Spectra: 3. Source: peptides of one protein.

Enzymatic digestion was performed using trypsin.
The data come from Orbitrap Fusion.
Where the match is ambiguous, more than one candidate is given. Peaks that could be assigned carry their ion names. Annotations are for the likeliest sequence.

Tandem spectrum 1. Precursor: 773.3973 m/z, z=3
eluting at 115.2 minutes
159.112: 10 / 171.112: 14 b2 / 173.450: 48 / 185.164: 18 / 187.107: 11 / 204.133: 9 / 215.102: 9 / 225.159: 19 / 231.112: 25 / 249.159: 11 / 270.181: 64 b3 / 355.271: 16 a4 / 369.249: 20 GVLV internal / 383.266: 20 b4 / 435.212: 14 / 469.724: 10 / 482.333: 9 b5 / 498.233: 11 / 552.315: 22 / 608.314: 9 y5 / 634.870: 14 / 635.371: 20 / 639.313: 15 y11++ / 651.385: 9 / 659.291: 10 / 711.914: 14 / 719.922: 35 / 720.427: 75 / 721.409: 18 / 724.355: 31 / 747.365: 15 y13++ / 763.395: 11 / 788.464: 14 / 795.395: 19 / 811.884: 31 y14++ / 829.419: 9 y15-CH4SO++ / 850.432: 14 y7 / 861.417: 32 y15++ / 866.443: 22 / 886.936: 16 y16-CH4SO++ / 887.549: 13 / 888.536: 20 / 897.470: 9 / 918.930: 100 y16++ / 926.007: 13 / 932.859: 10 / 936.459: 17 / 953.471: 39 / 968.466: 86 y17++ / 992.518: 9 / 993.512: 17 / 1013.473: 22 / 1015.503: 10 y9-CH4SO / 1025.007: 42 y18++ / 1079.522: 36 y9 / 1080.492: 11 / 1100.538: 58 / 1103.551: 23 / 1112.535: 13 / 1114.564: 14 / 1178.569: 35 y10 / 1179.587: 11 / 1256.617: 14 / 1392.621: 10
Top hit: IGVLVDVETDVVNDEIKDM[Oxidation]AK
Certainty: 99%

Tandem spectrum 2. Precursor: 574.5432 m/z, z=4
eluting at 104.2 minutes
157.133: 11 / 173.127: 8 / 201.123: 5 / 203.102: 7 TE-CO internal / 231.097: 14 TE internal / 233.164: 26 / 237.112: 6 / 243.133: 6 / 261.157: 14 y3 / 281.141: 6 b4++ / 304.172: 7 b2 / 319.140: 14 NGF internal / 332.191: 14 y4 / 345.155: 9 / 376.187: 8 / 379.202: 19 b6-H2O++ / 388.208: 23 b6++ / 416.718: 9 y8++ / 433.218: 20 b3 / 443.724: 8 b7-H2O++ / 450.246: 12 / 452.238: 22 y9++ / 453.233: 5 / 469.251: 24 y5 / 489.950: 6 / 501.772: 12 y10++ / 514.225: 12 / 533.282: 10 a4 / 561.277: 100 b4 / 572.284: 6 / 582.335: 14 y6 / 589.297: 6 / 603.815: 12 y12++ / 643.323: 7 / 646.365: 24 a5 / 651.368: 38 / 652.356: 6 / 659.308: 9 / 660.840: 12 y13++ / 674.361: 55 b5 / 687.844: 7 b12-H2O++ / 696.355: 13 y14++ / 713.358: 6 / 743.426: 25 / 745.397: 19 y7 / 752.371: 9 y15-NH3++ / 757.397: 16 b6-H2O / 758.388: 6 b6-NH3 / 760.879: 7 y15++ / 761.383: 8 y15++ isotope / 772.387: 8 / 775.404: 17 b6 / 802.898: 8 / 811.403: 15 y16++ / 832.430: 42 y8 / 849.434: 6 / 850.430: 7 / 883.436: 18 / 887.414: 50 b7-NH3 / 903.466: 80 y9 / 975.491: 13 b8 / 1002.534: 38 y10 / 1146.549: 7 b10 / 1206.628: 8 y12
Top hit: RFEQITEANGFVASYIHAGGK
Certainty: 99%

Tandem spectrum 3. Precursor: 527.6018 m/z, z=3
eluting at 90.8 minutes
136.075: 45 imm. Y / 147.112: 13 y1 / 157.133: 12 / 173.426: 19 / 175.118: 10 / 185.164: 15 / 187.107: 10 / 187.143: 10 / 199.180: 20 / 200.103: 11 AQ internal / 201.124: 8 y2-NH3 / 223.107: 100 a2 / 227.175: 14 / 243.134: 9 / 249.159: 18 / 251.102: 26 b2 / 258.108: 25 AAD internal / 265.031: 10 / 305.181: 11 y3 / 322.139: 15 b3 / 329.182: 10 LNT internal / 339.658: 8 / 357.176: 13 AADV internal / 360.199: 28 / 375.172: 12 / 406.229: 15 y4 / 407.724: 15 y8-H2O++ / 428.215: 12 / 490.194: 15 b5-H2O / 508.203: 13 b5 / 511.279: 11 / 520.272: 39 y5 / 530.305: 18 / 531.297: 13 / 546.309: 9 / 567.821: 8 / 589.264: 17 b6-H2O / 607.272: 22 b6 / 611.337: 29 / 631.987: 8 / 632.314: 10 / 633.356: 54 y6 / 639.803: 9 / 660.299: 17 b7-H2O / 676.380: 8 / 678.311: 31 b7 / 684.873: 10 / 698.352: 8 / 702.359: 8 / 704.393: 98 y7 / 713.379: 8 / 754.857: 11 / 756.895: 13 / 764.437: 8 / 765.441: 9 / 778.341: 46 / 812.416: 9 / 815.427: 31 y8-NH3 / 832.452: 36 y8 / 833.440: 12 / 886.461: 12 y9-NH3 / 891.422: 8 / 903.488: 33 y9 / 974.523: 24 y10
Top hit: SYAADVAAQALNTSAK
Certainty: 99%

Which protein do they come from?
Elongation factor Ts (tsf, C0D9G5, [Clostridium] asparagiforme).

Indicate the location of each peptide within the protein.
SYAADVAAQALNTSAK (93-108), RFEQITEANGFVASYIHAGGK (145-165), IGVLVDVETDVVNDEIKDMAK (166-186).

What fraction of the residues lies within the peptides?
The covered part amounts to 58 of 311 residues (19%).